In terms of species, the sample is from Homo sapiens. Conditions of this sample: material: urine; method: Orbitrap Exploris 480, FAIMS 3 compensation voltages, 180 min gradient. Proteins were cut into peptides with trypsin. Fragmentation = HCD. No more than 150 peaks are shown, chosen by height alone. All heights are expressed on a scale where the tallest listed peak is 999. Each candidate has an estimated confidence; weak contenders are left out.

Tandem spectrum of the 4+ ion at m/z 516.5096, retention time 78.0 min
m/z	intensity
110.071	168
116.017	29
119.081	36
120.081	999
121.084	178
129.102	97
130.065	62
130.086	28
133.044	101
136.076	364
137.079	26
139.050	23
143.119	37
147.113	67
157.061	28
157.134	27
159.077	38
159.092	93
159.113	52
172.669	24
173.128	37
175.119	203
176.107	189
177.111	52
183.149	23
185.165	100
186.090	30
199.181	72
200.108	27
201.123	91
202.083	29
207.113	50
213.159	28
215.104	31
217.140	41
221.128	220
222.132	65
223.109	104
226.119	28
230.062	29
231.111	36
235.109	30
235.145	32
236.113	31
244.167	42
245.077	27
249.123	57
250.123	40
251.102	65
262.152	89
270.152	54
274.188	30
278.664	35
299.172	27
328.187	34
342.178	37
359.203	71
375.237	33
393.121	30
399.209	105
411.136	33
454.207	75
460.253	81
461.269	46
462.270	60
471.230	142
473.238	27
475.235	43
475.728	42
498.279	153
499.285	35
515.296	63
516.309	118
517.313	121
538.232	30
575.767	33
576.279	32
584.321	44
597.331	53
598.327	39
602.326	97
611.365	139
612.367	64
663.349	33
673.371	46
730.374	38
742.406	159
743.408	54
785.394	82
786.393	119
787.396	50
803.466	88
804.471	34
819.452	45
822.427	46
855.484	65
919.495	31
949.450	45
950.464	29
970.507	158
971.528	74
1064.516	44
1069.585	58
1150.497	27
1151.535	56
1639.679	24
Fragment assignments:
175.119,y1 +R
262.152,y2 +S
399.209,y3 +H
200.108,y3^2+
498.279,y4 +V
611.365,y5 +L
742.406,y6 +M
855.484,y7 +L
970.507,y8 +D
1069.585,y9 +V
471.230,b4
584.321,b5 +I
226.119,b2-NH3
454.207,b4-NH3
328.187,internal-VDL
342.178,internal-NNI
393.121,internal-C(cam)SY-H2O
411.136,internal-C(cam)SY
110.071,imm. H
133.044,imm. C(cam)
136.076,imm. Y
137.079,imm. Y M+1
499.285,y4 M+1
612.367,y5 M+1
743.408,y6 M+1
Top hit: NKNNIC(cam)SYVDLMLVHSR [firm]
Formula: C87H143N27O27S2
Theoretical neutral mass: 2062.0088 Da
Error: +0.2 ppm
Intensity explained: 31%
Bond coverage: 11 of 16
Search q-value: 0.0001
Protein: N-acetyllactosaminide beta-1,3-N-acetylglucosaminyltransferase 2 (B3GNT2, Q9NY97)
Residues: 362-378
Protein's organism: Homo sapiens